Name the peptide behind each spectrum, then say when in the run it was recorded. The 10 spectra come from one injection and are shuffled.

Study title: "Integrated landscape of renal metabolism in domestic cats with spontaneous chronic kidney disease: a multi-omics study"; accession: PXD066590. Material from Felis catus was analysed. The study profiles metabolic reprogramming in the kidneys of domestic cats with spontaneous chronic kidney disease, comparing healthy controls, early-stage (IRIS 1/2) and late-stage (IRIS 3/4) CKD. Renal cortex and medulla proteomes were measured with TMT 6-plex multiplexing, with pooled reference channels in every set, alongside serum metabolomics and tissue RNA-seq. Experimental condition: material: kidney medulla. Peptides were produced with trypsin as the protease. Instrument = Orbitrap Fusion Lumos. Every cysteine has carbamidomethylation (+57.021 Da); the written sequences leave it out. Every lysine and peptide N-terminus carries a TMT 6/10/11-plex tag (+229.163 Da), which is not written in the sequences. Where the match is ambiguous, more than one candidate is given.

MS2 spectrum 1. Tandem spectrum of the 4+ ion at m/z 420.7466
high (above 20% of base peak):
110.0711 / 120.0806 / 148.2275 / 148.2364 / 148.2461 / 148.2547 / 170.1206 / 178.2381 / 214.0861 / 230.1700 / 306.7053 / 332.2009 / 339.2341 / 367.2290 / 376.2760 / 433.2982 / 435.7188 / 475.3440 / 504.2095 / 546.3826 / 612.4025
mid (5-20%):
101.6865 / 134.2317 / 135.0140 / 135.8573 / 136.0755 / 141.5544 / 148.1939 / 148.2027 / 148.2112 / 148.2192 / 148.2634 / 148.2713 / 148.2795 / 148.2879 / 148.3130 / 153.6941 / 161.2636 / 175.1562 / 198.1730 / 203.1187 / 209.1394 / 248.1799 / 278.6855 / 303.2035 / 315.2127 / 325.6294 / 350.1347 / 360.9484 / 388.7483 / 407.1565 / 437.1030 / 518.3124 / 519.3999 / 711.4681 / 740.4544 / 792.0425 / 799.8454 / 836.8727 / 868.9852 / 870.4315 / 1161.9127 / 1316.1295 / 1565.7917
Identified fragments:
| m/z | ion |
|---|---|
| 376.2760 | y1 |
| 475.3440 | y2 |
| 612.4025 | y3 |
| 306.7053 | y3(2+) |
| 711.4681 | y4 |
| 367.2290 | b1 |
| 870.4315 | b6 |
| 435.7188 | b6(2+) |
| 339.2341 | a1 |
| 350.1347 | int. SFD |
| 407.1565 | int. GSFD |
| 504.2095 | int. PGSFD |
| 110.0711 | imm. H |
| 120.0806 | imm. F |
| 230.1700 | tag ion |
Assignment: HPGSFDVVHVK, probability 0.99
RT (min): 34.0

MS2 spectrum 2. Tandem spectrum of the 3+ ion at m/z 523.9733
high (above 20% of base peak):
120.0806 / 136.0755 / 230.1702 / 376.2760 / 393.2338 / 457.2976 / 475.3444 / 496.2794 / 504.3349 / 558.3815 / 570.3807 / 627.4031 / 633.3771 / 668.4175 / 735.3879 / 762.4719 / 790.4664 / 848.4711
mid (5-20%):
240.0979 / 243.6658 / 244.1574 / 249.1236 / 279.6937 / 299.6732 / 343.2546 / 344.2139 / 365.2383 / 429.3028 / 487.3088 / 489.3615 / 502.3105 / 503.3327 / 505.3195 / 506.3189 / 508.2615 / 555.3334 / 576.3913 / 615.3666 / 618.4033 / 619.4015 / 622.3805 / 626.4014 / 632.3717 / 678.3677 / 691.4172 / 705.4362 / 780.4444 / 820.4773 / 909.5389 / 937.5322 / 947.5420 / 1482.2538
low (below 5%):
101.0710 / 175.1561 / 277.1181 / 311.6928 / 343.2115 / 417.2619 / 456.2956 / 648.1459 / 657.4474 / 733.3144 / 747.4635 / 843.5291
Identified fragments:
| m/z | ion |
|---|---|
| 376.2760 | y1 |
| 504.3349 | y2 |
| 633.3771 | y3 |
| 780.4444 | y4 |
| 344.2139 | b1 |
| 457.2976 | b2 |
| 570.3807 | b3 |
| 627.4031 | b4 |
| 790.4664 | b5 |
| 937.5322 | b6 |
| 487.3088 | y2-NH3 |
| 244.1574 | y2-NH3(2+) |
| 615.3666 | y3-H2O |
| 429.3028 | a2 |
| 762.4719 | a5 |
| 909.5389 | a6 |
| 249.1236 | int. FE-CO |
| 277.1181 | int. FE |
| 101.0710 | imm. Q |
| 120.0806 | imm. F |
| 136.0755 | imm. Y |
| 230.1702 | tag ion |
Assignment: NIIGYFEQK, probability 0.99
RT (min): 127.9

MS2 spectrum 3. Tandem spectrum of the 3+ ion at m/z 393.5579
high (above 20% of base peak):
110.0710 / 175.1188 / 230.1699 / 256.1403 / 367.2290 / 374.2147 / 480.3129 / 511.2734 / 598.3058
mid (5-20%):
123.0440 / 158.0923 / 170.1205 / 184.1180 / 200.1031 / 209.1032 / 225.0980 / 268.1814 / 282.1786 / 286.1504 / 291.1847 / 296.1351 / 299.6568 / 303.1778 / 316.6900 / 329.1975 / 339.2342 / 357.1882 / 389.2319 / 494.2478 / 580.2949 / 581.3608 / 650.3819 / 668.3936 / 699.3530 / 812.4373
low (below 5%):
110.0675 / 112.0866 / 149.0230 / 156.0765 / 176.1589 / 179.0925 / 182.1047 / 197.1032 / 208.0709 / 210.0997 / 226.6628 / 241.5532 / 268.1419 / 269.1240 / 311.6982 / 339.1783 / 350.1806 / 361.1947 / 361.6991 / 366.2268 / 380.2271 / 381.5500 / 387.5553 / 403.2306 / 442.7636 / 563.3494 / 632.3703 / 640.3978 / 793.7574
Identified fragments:
| m/z | ion |
|---|---|
| 175.1188 | y1 |
| 303.1778 | y2 |
| 374.2147 | y3 |
| 511.2734 | y4 |
| 256.1403 | y4(2+) |
| 598.3058 | y5 |
| 299.6568 | y5(2+) |
| 699.3530 | y6 |
| 350.1806 | y6(2+) |
| 812.4373 | y7 |
| 367.2290 | b1 |
| 184.1180 | b1(2+) |
| 480.3129 | b2 |
| 581.3608 | b3 |
| 291.1847 | b3(2+) |
| 668.3936 | b4 |
| 403.2306 | b5(2+) |
| 158.0923 | y1-NH3 |
| 286.1504 | y2-NH3 |
| 357.1882 | y3-NH3 |
| 494.2478 | y4-NH3 |
| 580.2949 | y5-H2O |
| 563.3494 | b3-H2O |
| 282.1786 | b3-H2O(2+) |
| 650.3819 | b4-H2O |
| 339.2342 | a1 |
| 640.3978 | a4 |
| 387.5553 | parent-H2O(3+) |
| 197.1032 | int. SH-CO |
| 200.1031 | int. AQ |
| 209.1032 | int. HA |
| 225.0980 | int. SH |
| 296.1351 | int. SHA |
| 110.0710 | imm. H |
| 112.0866 | imm. R-NH3 |
| 230.1699 | tag ion |
Assignment: HLTSHAQR, probability 0.99
RT (min): 13.9

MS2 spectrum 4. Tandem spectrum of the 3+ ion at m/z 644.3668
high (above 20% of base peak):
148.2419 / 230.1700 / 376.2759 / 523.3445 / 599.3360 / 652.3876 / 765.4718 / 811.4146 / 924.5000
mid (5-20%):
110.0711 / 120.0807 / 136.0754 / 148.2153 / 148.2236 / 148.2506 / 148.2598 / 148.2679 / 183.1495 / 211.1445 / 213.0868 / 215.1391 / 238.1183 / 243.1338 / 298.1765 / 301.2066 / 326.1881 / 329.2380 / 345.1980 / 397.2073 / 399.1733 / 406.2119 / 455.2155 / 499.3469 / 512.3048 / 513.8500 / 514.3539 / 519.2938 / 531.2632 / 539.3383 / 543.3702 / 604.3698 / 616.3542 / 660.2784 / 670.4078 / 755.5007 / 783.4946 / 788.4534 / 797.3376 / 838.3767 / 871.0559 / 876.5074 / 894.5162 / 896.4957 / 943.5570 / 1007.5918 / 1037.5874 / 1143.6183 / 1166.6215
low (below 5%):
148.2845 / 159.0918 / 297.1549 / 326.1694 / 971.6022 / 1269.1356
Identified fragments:
| m/z | ion |
|---|---|
| 376.2759 | y1 |
| 523.3445 | y2 |
| 652.3876 | y3 |
| 765.4718 | y4 |
| 894.5162 | y5 |
| 1007.5918 | y6 |
| 301.2066 | b1 |
| 512.3048 | b3 |
| 599.3360 | b4 |
| 811.4146 | b6 |
| 924.5000 | b7 |
| 1037.5874 | b8 |
| 1166.6215 | b9 |
| 876.5074 | y5-H2O |
| 213.0868 | int. PD |
| 215.1391 | int. LE-CO |
| 243.1338 | int. LE |
| 326.1694 | int. PDI |
| 120.0807 | imm. F |
| 230.1700 | tag ion |
Assignment: APNSPDILEIEFK, probability 0.99
RT (min): 140.1

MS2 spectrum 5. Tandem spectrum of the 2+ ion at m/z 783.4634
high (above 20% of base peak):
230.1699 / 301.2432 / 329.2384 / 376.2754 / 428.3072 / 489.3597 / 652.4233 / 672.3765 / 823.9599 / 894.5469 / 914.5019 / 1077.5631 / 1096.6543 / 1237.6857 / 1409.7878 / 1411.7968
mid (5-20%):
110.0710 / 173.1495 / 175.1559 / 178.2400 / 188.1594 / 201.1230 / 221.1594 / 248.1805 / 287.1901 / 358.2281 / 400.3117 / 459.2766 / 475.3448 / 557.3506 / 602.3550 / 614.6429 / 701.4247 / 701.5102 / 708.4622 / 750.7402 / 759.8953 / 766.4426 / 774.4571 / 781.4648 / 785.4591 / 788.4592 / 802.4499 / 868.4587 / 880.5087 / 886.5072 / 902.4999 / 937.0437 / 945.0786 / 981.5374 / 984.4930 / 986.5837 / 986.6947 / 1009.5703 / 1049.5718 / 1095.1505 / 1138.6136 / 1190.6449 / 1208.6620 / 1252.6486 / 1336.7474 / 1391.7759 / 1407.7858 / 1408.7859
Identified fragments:
| m/z | ion |
|---|---|
| 376.2754 | y1 |
| 489.3597 | y2 |
| 652.4233 | y3 |
| 781.4648 | y4 |
| 894.5469 | y5 |
| 1009.5703 | y6 |
| 1138.6136 | y7 |
| 1237.6857 | y8 |
| 329.2384 | b1 |
| 428.3072 | b2 |
| 557.3506 | b3 |
| 672.3765 | b4 |
| 785.4591 | b5 |
| 914.5019 | b6 |
| 1077.5631 | b7 |
| 1190.6449 | b8 |
| 301.2432 | a1 |
| 400.3117 | a2 |
| 886.5072 | a6 |
| 1049.5718 | a7 |
| 774.4571 | parent-H2O(2+) |
| 230.1699 | tag ion |
Assignment: VVEDIEYLK, probability 0.99
RT (min): 127.0

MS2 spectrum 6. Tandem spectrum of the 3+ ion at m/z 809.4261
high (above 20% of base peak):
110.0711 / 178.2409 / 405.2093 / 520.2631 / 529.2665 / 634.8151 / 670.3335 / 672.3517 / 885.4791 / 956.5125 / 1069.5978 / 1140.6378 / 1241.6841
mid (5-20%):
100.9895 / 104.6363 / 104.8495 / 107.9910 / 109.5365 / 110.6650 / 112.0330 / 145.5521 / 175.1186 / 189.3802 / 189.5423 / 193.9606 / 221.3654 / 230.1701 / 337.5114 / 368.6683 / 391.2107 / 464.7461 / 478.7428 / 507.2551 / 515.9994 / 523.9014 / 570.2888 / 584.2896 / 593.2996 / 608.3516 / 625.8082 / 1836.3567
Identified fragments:
| m/z | ion |
|---|---|
| 175.1186 | y1 |
| 885.4791 | y8 |
| 956.5125 | y9 |
| 1069.5978 | y10 |
| 1140.6378 | y11 |
| 1241.6841 | y12 |
| 672.3517 | b5 |
| 405.2093 | b6(2+) |
| 478.7428 | b7(2+) |
| 529.2665 | b8(2+) |
| 593.2996 | b9(2+) |
| 520.2631 | b8-H2O(2+) |
| 584.2896 | b9-H2O(2+) |
| 634.8151 | b10-H2O(2+) |
| 670.3335 | b11-H2O(2+) |
| 110.0711 | imm. H |
| 230.1701 | tag ion |
Assignment: GAQADHFTQTALAPGTEVQVR, probability 0.99
RT (min): 61.4

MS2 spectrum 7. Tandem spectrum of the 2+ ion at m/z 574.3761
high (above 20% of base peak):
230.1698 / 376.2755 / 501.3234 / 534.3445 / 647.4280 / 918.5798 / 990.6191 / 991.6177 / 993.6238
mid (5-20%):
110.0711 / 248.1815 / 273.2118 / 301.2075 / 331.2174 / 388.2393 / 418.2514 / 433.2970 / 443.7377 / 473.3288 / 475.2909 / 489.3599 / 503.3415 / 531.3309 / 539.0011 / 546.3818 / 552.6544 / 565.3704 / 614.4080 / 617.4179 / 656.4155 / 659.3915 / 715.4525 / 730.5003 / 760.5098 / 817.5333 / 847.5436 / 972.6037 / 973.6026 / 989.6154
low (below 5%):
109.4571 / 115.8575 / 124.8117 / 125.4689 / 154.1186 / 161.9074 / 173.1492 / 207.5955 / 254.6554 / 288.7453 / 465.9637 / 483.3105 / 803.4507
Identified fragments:
| m/z | ion |
|---|---|
| 376.2755 | y1 |
| 433.2970 | y2 |
| 534.3445 | y3 |
| 647.4280 | y4 |
| 760.5098 | y5 |
| 847.5436 | y6 |
| 301.2075 | b1 |
| 388.2393 | b2 |
| 501.3234 | b3 |
| 614.4080 | b4 |
| 715.4525 | b5 |
| 483.3105 | b3-H2O |
| 273.2118 | a1 |
| 473.3288 | a3 |
| 565.3704 | parent-H2O(2+) |
| 230.1698 | tag ion |
Assignment: ASILTGK, probability 0.99
RT (min): 55.5

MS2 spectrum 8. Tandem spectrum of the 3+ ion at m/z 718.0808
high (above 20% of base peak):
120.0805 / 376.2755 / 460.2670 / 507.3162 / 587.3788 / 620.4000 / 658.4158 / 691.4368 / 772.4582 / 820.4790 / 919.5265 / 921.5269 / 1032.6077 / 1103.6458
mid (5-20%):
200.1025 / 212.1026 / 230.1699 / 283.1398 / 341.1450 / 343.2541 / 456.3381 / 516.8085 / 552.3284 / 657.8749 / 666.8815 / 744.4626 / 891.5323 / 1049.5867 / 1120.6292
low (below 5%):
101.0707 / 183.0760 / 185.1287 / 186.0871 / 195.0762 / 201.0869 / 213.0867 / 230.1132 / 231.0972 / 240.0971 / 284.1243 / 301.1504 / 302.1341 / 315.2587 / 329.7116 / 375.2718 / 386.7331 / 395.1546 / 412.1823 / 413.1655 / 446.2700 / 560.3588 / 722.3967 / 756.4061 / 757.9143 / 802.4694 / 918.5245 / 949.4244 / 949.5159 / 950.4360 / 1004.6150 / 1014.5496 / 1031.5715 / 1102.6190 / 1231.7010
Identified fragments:
| m/z | ion |
|---|---|
| 376.2755 | y1 |
| 507.3162 | y2 |
| 620.4000 | y3 |
| 691.4368 | y4 |
| 820.4790 | y5 |
| 921.5269 | y6 |
| 1049.5867 | y7 |
| 1120.6292 | y8 |
| 343.2541 | b1 |
| 456.3381 | b2 |
| 587.3788 | b3 |
| 658.4158 | b4 |
| 772.4582 | b5 |
| 919.5265 | b6 |
| 1032.6077 | b7 |
| 1103.6458 | b8 |
| 1231.7010 | b9 |
| 802.4694 | y5-H2O |
| 1031.5715 | y7-H2O |
| 1102.6190 | y8-H2O |
| 315.2587 | a1 |
| 744.4626 | a5 |
| 891.5323 | a6 |
| 1004.6150 | a7 |
| 183.0760 | int. EA-H2O |
| 185.1287 | int. LA |
| 186.0871 | int. AN |
| 200.1025 | int. AQ |
| 201.0869 | int. EA |
| 212.1026 | int. QT-H2O |
| 213.0867 | int. TE-H2O |
| 230.1132 | int. QT |
| 231.0972 | int. TE |
| 283.1398 | int. AQT-H2O |
| 284.1243 | int. TEA-H2O |
| 301.1504 | int. AQT |
| 302.1341 | int. TEA |
| 101.0707 | imm. Q |
| 120.0805 | imm. F |
| 230.1699 | tag ion |
Assignment: ILMANFLAQTEALMK, probability 0.99
RT (min): 161.7

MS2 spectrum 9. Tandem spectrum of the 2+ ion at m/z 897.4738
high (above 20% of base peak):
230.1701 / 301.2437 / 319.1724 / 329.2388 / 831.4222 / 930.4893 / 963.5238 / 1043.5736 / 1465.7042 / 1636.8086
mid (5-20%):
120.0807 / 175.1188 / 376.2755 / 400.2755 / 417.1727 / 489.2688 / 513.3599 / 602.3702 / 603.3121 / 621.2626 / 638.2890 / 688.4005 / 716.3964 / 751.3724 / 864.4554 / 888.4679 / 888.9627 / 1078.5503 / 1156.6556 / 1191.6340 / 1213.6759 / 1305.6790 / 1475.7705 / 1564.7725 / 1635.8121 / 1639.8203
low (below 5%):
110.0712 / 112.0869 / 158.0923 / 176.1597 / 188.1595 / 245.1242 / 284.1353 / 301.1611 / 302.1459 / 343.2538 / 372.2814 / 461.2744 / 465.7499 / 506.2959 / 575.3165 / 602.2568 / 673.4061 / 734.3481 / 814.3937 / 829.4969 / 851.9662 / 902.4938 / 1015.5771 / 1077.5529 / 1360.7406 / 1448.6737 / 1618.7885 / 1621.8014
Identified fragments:
| m/z | ion |
|---|---|
| 175.1188 | y1 |
| 319.1724 | y3 |
| 638.2890 | y6 |
| 751.3724 | y7 |
| 864.4554 | y8 |
| 963.5238 | y9 |
| 1078.5503 | y10 |
| 1191.6340 | y11 |
| 1305.6790 | y12 |
| 1465.7042 | y13 |
| 329.2388 | b1 |
| 489.2688 | b2 |
| 603.3121 | b3 |
| 716.3964 | b4 |
| 831.4222 | b5 |
| 930.4893 | b6 |
| 1043.5736 | b7 |
| 1156.6556 | b8 |
| 1213.6759 | b9 |
| 1360.7406 | b10 |
| 1475.7705 | b11 |
| 158.0923 | y1-NH3 |
| 245.1242 | y2-NH3 |
| 301.1611 | y3-H2O |
| 302.1459 | y3-NH3 |
| 417.1727 | y4-NH3 |
| 621.2626 | y6-NH3 |
| 734.3481 | y7-NH3 |
| 1448.6737 | y13-NH3 |
| 814.3937 | b5-NH3 |
| 301.2437 | a1 |
| 461.2744 | a2 |
| 575.3165 | a3 |
| 688.4005 | a4 |
| 902.4938 | a6 |
| 1015.5771 | a7 |
| 888.4679 | parent-H2O(2+) |
| 888.9627 | parent-NH3(2+) |
| 112.0869 | imm. R-NH3 |
| 120.0807 | imm. F |
| 230.1701 | tag ion |
Assignment: VCNLDVILGFDGSR, probability 0.99
RT (min): 146.5

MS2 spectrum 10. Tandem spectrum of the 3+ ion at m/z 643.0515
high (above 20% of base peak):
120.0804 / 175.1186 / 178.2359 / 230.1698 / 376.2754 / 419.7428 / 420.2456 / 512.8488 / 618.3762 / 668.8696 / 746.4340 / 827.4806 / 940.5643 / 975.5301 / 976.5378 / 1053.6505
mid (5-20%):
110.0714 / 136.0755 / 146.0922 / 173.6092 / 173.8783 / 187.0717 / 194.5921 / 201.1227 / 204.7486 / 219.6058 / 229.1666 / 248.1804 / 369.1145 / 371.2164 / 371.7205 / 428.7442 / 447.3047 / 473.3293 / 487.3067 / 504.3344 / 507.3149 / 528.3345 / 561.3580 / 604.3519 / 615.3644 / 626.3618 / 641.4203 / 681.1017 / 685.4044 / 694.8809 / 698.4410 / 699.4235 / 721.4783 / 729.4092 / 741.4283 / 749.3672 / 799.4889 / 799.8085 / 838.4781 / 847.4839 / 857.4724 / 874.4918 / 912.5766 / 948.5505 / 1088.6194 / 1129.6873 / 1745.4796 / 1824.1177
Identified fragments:
| m/z | ion |
|---|---|
| 376.2754 | y1 |
| 504.3344 | y2 |
| 561.3580 | y3 |
| 618.3762 | y4 |
| 746.4340 | y5 |
| 874.4918 | y6 |
| 615.3644 | y9(2+) |
| 528.3345 | b3 |
| 641.4203 | b4 |
| 698.4410 | b5 |
| 827.4806 | b6 |
| 940.5643 | b7 |
| 1053.6505 | b8 |
| 487.3067 | y2-NH3 |
| 729.4092 | y5-NH3 |
| 857.4724 | y6-NH3 |
| 799.4889 | a6 |
| 912.5766 | a7 |
| 230.1698 | tag ion |
Assignment: LGQLGELIQQGGQK, probability 0.99
RT (min): 131.8